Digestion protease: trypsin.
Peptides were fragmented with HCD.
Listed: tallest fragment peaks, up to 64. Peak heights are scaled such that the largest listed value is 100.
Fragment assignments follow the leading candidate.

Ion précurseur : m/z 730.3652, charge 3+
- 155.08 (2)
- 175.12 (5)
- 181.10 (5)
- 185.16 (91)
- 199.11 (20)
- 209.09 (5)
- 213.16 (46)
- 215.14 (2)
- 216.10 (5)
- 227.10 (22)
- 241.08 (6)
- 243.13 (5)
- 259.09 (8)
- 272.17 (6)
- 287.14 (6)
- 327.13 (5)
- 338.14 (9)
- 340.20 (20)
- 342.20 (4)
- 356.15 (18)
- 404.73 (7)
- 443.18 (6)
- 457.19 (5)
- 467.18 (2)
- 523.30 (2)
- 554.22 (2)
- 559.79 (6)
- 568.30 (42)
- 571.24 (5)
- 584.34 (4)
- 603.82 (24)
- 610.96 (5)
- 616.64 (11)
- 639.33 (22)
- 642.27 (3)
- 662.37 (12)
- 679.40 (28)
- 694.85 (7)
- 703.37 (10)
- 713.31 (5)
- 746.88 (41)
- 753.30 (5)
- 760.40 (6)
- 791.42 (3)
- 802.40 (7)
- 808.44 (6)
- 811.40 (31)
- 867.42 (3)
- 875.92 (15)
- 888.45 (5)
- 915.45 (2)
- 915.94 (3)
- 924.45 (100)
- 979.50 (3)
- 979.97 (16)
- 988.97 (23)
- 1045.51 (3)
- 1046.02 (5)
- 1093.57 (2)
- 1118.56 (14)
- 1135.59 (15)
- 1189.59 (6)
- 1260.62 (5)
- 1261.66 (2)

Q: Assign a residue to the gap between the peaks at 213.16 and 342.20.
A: Observed 129.04, residue mass 129.04, matched to glutamate (E).

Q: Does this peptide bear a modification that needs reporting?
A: No modification to report.

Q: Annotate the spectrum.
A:
PG internal 155.08
y1 175.12
PT-H2O internal 181.10
a2 185.16
PT internal 199.11
EP-H2O internal 209.09
b2 213.16
IE-CO internal 215.14
SQ internal 216.10
EP internal 227.10
EE-H2O internal 241.08
IE internal 243.13
EE internal 259.09
y2 272.17
SQA internal 287.14
EPE-H2O internal 338.14
y6^2 340.20
b3 342.20
EPE internal 356.15
y7^2 404.73
PEES internal 443.18
PTEE internal 457.19
y10-NH3^2 559.79
b5 568.30
PEESQ internal 571.24
y11^2 603.82
y17^3 616.64
y12^2 639.33
PEESQA internal 642.27
y6-NH3 662.37
y6 679.40
y13-NH3^2 694.85
y13^2 703.37
y14^2 746.88
y7-NH3 791.42
y15-H2O^2 802.40
y7 808.44
y15^2 811.40
y16^2 875.92
y17-H2O^2 915.45
y17-NH3^2 915.94
y17^2 924.45
y18-H2O^2 979.97
y18^2 988.97
y19^2 1045.51
y10-NH3 1118.56
y10 1135.59
y11-NH3 1189.59

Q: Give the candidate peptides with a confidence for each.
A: VIEPEESQAAPTEEPGPRPR
Probability: 99%